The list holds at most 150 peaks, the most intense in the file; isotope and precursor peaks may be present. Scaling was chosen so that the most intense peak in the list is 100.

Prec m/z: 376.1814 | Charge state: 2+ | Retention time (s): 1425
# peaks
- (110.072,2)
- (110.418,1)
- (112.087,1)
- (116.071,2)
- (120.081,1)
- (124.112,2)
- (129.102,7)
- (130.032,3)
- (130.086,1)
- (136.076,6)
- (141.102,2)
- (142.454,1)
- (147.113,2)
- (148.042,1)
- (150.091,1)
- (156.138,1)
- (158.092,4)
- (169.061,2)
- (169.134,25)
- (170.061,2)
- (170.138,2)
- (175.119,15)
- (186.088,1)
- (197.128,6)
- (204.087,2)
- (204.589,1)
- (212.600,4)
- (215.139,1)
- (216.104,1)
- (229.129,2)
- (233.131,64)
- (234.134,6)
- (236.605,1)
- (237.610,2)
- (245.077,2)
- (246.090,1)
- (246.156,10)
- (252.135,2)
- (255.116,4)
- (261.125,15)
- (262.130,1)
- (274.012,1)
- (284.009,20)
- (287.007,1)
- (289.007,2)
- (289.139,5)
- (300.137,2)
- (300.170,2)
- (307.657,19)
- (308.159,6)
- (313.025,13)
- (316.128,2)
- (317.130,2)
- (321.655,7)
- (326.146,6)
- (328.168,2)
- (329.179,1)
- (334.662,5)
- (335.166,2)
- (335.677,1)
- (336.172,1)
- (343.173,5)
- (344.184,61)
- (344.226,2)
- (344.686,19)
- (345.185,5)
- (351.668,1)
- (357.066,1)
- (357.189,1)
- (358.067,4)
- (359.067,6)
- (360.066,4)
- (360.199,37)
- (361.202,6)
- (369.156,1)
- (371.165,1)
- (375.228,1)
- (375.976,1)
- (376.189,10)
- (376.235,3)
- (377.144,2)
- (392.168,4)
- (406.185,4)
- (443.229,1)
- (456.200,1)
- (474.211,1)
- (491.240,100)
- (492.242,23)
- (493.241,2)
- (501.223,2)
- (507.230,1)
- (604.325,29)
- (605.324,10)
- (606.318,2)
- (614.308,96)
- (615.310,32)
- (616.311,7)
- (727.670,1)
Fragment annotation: 112.087 -> R-NH3 immonium; 158.092 -> y_1-NH3; 175.119 -> y_1; 186.088 -> internal NA; 197.128 -> b_2-CH4SO; 229.129 -> y_2-NH3; 233.131 -> a_2; 234.134 -> a_2+i; 237.610 -> y_4-NH3(2+); 246.090 -> internal MN; 246.156 -> y_2; 261.125 -> b_2; 262.130 -> b_2+i; 317.130 -> internal MNA; 328.168 -> b_3-CH4SO; 343.173 -> y_3-NH3; 344.184 -> prec-CH4SO(2+); 344.686 -> prec-CH4SO(2+)+i; 345.185 -> prec-CH4SO(2+)+2i; 360.199 -> y_3; 361.202 -> y_3+i; 392.168 -> b_3; 474.211 -> y_4-NH3; 491.240 -> y_4; 492.242 -> y_4+i; 493.241 -> y_4+2i; 604.325 -> y_5; 605.324 -> y_5+i
Call: M[Oxidation]LMNAR [confident, 99%]
PTMs: oxidation on M1
Formula: C29H54N10O9S2
Calculated mass: 750.3517 Da
Error: -4.5 ppm
Neutral mass: 750.348 Da
Residues the ladder does not order: none

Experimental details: Organism of origin: Homo sapiens. Tandem mass spectra were obtained by HCD.